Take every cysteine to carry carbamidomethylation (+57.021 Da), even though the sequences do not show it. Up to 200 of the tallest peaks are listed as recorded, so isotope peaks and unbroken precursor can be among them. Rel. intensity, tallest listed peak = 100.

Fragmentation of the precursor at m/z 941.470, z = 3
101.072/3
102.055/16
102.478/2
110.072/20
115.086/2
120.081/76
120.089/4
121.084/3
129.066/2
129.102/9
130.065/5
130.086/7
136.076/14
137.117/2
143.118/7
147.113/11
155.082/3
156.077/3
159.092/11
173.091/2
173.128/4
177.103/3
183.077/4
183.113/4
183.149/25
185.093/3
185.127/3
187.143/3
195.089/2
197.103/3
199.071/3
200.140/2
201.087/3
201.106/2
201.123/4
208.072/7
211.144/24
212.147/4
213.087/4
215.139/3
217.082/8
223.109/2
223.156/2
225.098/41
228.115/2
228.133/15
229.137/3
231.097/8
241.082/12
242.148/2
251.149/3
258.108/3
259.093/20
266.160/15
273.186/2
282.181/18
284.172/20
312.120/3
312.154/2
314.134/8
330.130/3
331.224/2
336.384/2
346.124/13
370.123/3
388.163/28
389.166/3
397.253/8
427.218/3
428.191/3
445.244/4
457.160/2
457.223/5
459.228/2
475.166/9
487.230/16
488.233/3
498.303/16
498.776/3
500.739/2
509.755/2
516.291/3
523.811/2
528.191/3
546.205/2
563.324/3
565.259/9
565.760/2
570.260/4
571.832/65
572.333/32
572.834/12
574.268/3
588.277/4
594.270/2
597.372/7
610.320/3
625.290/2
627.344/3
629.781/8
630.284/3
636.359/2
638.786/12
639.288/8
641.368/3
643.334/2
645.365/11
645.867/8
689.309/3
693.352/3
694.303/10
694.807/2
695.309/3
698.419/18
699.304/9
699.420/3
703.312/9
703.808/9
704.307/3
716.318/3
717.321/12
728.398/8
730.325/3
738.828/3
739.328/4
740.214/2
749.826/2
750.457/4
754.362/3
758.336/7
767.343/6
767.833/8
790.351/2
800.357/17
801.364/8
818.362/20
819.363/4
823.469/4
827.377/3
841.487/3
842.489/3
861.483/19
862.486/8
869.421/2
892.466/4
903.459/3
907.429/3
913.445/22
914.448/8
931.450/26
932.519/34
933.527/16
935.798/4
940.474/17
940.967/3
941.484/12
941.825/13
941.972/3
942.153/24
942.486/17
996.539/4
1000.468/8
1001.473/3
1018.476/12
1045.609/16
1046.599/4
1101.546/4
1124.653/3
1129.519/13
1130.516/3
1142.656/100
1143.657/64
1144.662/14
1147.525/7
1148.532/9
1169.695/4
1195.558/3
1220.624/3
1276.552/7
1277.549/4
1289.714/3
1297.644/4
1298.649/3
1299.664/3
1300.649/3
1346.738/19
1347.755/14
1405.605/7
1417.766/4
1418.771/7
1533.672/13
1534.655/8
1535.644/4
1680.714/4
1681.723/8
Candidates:
#1 SHYVTETLSEEEAGFPLAYTVTIHK	99%
Modified residues: none
Molecular formula: C128H192N30O42
From protein: N-acetyllactosaminide beta-1,6-N-acetylglucosaminyl-transferase (GCNT2, Q8N0V5)
Species: Homo sapiens
Order not shown by the fragments: S1-H2
Identified fragments: y10 1142.656, Imm-F 120.081, y10²⁺ 571.832, y10 M+1 1143.657, b2 225.098, y8 932.519, y10²⁺ M+1 572.333, b3 388.163, b8 931.450, int(PL-CO) 183.149, int(PL) 211.144, b8-H2O 913.445, b7 818.362, y2 284.172, Imm-H 110.072, int(EE) 259.093, y12 1346.738, y7 861.483, y6 698.419, int(PLA) 282.181, b7-H2O 800.357, y4 498.303, b4 487.230, y8 M+1 933.527, Imm-E 102.055, y9 1045.609, y2-H2O 266.160, y10 M+2 1144.662, Imm-Y 136.076, b14 1533.672, b10-H2O 1129.519, int(SEE) 346.124, b9 1018.476, int(EE-H2O) 241.082, b11²⁺ 638.786, b6 717.321, y10²⁺ M+2 572.834, y1 147.113, y11²⁺ 645.365, b12-H2O²⁺ 694.303, b10-H2O²⁺ 565.259, int(SEEE) 475.166, b12²⁺ 703.312, b12²⁺ M+1 703.808, b6-H2O 699.304, y1-H2O 129.102, b10 M+1 1148.532, int(SE) 217.082, b8-H2O M+1 914.448, y11²⁺ M+1 645.867, b9-H2O 1000.468, b11²⁺ M+1 639.288, b7-H2O M+1 801.364, int(TE) 231.097, y3 397.253, y7 M+1 862.486, b11-H2O²⁺ 629.781, b14-H2O²⁺ 758.336, y1-NH3 130.086, b12 1405.605, b11 1276.552, y5 597.372, b10 1147.525, b14²⁺ 767.343, b8-H2O²⁺ 457.223, int(PLAY) 445.244, y13 1417.766, int(EA-H2O) 183.077, precursor-NH3³⁺ 935.798, int(VT) 201.123, b13²⁺ M+1 739.328, b5 588.277, int(VT-H2O) 183.113, b7 M+1 819.363, b5-H2O 570.260, b11 M+1 1277.549, int(VT-CO) 173.128, int(TE-H2O) 213.087, b15 1680.714, int(PL) M+1 212.147, int(EAG) 258.108, y11 1289.714, y10-NH3²⁺ 563.324, b12²⁺ M+2 704.307, int(TL) 215.139, y10-H2O 1124.653, int(EA) 201.087, Imm-F M+1 121.084, a2 197.103, b9-H2O M+1 1001.473, b10-H2O M+1 1130.516, b13²⁺ 738.828, y6 M+1 699.420, int(EEA) 330.130, a8 903.459, int(SE-H2O) 199.071, int(IH) 251.149, int(EEA-H2O) 312.120, int(TL-CO) 187.143, b12-H2O²⁺ M+2 695.309, b11-H2O²⁺ M+1 630.284, b4 M+1 488.233, int(LA) 185.127, int(AG-CO) 101.072, b10²⁺ 574.268, b3 M+1 389.166, b10-H2O²⁺ M+1 565.760, b9-H2O²⁺ 500.739, y11-H2O²⁺ 636.359, b12-H2O²⁺ M+1 694.807, int(EA-CO) 173.091, int(AG) 129.066, int(IH-CO) 223.156

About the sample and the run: Species of origin: Homo sapiens. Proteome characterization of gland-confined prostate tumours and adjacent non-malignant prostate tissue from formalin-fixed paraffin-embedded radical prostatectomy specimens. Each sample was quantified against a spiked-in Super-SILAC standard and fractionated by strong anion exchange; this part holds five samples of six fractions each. Cleaved with trypsin. MS/MS fragmentation: HCD.